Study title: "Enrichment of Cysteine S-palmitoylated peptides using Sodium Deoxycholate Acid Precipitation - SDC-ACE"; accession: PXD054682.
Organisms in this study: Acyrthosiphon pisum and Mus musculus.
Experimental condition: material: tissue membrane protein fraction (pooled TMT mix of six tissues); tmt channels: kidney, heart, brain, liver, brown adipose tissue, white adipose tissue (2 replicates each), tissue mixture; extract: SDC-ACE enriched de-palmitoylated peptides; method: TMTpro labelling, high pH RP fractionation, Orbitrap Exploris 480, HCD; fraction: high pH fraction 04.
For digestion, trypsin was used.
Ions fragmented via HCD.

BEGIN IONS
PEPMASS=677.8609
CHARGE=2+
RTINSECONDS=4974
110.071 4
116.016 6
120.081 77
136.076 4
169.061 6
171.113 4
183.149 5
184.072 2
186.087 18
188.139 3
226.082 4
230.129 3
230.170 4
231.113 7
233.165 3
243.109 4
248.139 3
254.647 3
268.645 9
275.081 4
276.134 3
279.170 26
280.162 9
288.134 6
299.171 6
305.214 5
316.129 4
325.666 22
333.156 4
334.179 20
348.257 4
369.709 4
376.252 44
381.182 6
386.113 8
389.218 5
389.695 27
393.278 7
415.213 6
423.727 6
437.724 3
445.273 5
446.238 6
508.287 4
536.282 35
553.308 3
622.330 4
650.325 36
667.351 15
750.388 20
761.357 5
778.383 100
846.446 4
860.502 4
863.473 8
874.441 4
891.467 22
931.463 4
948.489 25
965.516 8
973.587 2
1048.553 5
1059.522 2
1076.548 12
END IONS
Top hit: (+304.21)-AC(+57.02)NQLGQFL 99%
Chemical formula: C53[13C]7H96N14[15N]2O17S
Explained intensity: 68%
Bond coverage: 7 of 8
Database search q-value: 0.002
Neutral mass: 1353.707 Da
Termini: one end was not made by the enzyme
Order taken from the database: F8-L9
Fragment annotation: 120.081 is imm. F, 171.113 is internal LG, 186.087 is internal GQ, 243.109 is internal NQ, 248.139 is internal QF-CO, 275.081 is internal C(+57.02)N, 276.134 is internal QF, 279.170 is y2, 299.171 is internal QLG, 305.214 is tag ion, 333.156 is internal GQF, 348.257 is a1, 376.252 is b1, 389.218 is y3-H2O, 446.238 is y4-H2O, 508.287 is a2, 536.282 is b2, 622.330 is a3, 650.325 is b3, 750.388 is a4, 761.357 is b4-NH3, 778.383 is b4, 863.473 is a5, 874.441 is b5-NH3, 891.467 is b5, 931.463 is b6-NH3, 948.489 is b6, 1048.553 is a7, 1059.522 is b7-NH3, 1076.548 is b7